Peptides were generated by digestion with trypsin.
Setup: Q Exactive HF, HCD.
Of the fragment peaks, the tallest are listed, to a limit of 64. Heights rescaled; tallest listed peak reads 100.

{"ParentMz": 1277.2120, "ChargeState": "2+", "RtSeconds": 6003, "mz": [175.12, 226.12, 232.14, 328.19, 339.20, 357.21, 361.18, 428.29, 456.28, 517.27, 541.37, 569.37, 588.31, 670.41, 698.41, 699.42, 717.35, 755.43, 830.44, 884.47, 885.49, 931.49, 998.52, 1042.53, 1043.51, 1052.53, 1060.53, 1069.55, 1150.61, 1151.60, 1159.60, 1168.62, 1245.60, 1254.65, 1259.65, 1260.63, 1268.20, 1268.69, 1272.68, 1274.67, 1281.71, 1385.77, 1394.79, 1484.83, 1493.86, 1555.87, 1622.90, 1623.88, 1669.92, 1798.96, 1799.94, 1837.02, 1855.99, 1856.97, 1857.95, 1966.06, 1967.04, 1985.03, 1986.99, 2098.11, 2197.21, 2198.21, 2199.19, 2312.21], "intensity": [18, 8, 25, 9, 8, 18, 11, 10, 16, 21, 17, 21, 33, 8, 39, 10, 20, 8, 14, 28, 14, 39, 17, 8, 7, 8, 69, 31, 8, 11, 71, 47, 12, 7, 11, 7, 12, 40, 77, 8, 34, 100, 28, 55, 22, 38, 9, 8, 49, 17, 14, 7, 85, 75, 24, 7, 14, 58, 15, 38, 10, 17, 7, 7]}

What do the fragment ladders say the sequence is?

The 2+ precursor at m/z 1277.2120 corresponds to a neutral mass of 2552.409 Da.

y series from the C-terminal end, starting value H2O + H+ (19.018):
y1 175.12: +156.10 = R
y2 232.14: +57.02 = G
y3 361.18: +129.04 = E
y(n) 517.27: +156.09 = a gap that could be R, or G + V
y(n) 588.31: +71.04 = A
y(n) 830.44: +242.13 = a gap that could be E + L/I, or K + N
y(n) 931.49: +101.05 = T
y(n) 1060.53: +129.04 = E
y(n) 1159.60: +99.07 = V
y(n) 1272.68: +113.08 = L/I
y(n) 1385.77: +113.09 = L/I
y(n) 1484.83: +99.06 = V
y(n) 1555.87: +71.04 = A
y(n) 1669.92: +114.05 = N
y(n) 1798.96: +129.04 = E
y(n) 1855.99: +57.03 = G
y(n) 1985.03: +129.04 = E
y(n) 2098.11: +113.08 = L/I
y(n) 2312.21: +214.10 = a gap that could be D + V
Difference between MH+ and the last y ion: 241.21 = an unassigned stretch

Reading the b ions from the N-terminus, with a proton (1.007) as the start:
b(n) 357.21: +356.20 = an unassigned stretch
b(n) 456.28: +99.07 = V
b(n) 569.37: +113.09 = L/I
b(n) 698.41: +129.04 = E
b(n) 755.43: +57.02 = G
b(n) 884.47: +129.04 = E
b(n) 998.52: +114.05 = N
b(n) 1069.55: +71.03 = A
b(n) 1168.62: +99.07 = V
b(n) 1281.71: +113.09 = L/I
b(n) 1394.79: +113.08 = L/I
b(n) 1493.86: +99.07 = V
b(n) 1622.90: +129.04 = E

Joining the ladders at b 357.21 and y 2312.21: 115.00 = D

Partial sequence: (241.21 Da)DVLEGENAVLLVET(242.13 Da)A(156.09 Da)EGR. Leu and Ile weigh the same, so both are written L.

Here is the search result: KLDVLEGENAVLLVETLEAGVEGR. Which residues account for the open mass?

KL accounts for the 241.21 gap (calc. 241.179).
LE accounts for the 242.13 gap (calc. 242.127).
GV accounts for the 156.09 gap (calc. 156.090).
Total: 2552.370 Da calculated, 2552.409 Da from the precursor.

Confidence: 90%
Fragment matches:
  175.12 y1
  232.14 y2
  328.19 int(LDV)
  339.20 b3-H2O
  357.21 b3
  361.18 y3
  428.29 a4
  456.28 b4
  517.27 y5
  541.37 a5
  569.37 b5
  588.31 y6
  670.41 a6
  698.41 b6
  755.43 b7
  830.44 y8
  884.47 b8
  931.49 y9
  998.52 b9
  1042.53 y10-H2O
  1052.53 b10-NH3
  1060.53 y10
  1069.55 b10
  1150.61 b11-H2O
  1151.60 b11-NH3
  1159.60 y11
  1168.62 b11
  1268.20 prec-H2O²⁺
  1268.69 prec-NH3²⁺
  1272.68 y12
  1281.71 b12
  1385.77 y13
  1394.79 b13
  1484.83 y14
  1493.86 b14
  1555.87 y15
  1622.90 b15
  1669.92 y16
  1798.96 y17
  1855.99 y18
  1985.03 y19
  2098.11 y20
  2312.21 y22